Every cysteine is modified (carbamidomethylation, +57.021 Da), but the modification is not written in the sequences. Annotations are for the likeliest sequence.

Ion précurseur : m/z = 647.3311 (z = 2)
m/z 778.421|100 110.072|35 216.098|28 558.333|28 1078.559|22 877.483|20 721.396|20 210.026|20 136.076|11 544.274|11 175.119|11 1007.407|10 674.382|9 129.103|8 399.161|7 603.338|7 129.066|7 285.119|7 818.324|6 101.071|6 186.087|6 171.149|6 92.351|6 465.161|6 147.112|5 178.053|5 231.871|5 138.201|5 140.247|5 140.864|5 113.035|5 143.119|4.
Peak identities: 175.119 y1 +R; 558.333 y5; 721.396 y6 +Y; 778.421 y7 +G; 877.483 y8 +V; 1078.559 y10 +SN; 216.098 b2 +TN; 285.119 b3-H2O; 399.161 b4-H2O; 136.076 imm(Y)
Candidate: TNSNVGYGNLVR
Certainty: 99%
Elemental formula: C54H88N18O19
Precursor mass error: +0.3 ppm
Cleavages seen: 6 of 11
Precursor neutral mass: 1292.648 Da
Residues the ladder does not order: T1-N2, S3-N4, G8-V11

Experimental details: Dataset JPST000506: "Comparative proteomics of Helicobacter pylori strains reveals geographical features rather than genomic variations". Digestion protease: trypsin.